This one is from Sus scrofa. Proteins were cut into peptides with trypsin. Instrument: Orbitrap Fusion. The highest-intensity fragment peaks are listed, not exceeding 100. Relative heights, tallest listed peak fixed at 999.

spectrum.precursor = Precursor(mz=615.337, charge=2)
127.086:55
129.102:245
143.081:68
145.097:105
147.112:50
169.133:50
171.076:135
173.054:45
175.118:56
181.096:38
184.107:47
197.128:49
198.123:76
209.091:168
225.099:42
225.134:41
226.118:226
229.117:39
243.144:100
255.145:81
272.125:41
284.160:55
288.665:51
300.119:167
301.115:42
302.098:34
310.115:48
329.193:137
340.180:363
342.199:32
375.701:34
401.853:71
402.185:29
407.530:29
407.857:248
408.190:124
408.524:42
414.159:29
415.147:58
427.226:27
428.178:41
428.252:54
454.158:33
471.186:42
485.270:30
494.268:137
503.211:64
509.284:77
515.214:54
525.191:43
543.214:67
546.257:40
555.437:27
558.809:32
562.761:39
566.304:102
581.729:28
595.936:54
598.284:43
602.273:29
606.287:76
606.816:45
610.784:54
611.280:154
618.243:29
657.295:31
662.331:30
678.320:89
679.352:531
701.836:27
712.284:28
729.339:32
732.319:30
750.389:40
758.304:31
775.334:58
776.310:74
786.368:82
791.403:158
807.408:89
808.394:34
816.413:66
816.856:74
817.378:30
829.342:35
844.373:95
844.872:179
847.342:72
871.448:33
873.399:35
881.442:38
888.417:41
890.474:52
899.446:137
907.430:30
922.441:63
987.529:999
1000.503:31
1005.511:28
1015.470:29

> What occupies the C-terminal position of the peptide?
R, that is, arginine.

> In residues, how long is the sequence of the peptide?
Length: 11 residues.

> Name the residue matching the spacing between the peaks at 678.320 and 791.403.
gap=113.083; residue=leucine or isoleucine (L/I); residue mass=113.084

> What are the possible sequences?
NKPVIC(cm)SAAIR
P(correct): 0.99

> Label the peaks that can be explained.
175.118: y1
678.320: y6
791.403: y7
890.474: y8
987.529: y9
494.268: y9^2
243.144: b2
485.270: y9-H2O^2
225.134: b2-H2O
226.118: b2-NH3
606.816: parent-NH3^2

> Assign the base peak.
Ion: y9. m/z: 987.529. Corresponds to the last 9 residues (PVICSAAIR), charge 1+.

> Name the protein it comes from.
Calcium-activated chloride channel regulator 1 (A0A8D1G8L9), residues 182 to 192 (other genes whose proteins hold it: 3).

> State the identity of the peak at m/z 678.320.
The signal at m/z 678.320 is annotated y6: the last 6 residues (CSAAIR), charge 1+.